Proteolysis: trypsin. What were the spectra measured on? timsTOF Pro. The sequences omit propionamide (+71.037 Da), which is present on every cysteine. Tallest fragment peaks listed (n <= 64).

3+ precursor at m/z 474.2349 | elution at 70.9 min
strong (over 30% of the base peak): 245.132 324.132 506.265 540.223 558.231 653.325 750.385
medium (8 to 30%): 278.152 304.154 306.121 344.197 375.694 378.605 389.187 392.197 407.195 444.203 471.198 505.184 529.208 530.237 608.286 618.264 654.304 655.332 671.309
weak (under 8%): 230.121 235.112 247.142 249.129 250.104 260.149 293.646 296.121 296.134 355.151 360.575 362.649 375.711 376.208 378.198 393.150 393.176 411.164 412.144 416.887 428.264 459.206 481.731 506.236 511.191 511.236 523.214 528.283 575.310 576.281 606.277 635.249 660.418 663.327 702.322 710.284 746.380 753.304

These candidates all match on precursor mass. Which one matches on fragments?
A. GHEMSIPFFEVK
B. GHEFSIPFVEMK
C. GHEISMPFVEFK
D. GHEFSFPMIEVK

Option B. Ion matches (b and y): 1 for A, 10 for B, 1 for C and 3 for D.

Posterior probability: 0.99
Marked peaks: 247.14 internal FV; 278.15 y2; 296.13 a3; 306.12 b3-H2O; 324.13 b3; 344.20 internal PFV; 375.69 y6 2+; 389.19 y3-H2O; 407.20 y3; 471.20 b4; 506.27 y4; 530.24 a5; 540.22 b5-H2O; 558.23 b5; 653.33 y5; 671.31 b6; 750.39 y6